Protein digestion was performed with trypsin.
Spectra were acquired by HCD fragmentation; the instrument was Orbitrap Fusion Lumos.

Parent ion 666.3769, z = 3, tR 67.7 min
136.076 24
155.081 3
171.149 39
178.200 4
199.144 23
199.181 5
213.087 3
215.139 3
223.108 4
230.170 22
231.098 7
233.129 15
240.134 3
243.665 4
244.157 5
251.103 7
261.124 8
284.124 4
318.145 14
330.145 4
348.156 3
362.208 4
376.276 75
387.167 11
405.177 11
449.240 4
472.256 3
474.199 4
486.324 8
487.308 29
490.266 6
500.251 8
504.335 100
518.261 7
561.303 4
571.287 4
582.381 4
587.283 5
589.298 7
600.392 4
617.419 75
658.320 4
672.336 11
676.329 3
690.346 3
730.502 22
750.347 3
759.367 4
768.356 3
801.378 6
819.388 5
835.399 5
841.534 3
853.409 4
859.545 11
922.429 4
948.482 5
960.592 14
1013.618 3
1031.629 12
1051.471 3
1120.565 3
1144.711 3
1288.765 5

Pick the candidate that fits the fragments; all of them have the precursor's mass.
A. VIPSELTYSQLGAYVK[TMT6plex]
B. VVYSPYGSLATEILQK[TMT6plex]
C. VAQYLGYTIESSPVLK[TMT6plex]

B.

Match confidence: very high
Fragment assignments:
immonium Y 136.08
a2+ 171.15
b2+ 199.14
internal TE-H2O 213.09
internal YS-CO 223.11
whole tag 230.17
internal TE 231.10
internal PY-CO 233.13
y2-NH3++ 244.16
internal YS 251.10
internal PY 261.12
internal PYG 318.15
internal YSP-H2O 330.15
internal YSP 348.16
b3+ 362.21
y1+ 376.28
internal SPYG 405.18
b4+ 449.24
y2-H2O+ 486.32
y2-NH3+ 487.31
y2+ 504.34
internal PYGSL 518.26
internal PYGSLA 589.30
y3-NH3+ 600.39
y3+ 617.42
y4+ 730.50
b8-H2O+ 835.40
y5-H2O+ 841.53
b8+ 853.41
y5+ 859.55
b9-H2O+ 948.48
y6+ 960.59
y7-H2O+ 1013.62
y7+ 1031.63
b11-H2O+ 1120.57
y8+ 1144.71
y10+ 1288.77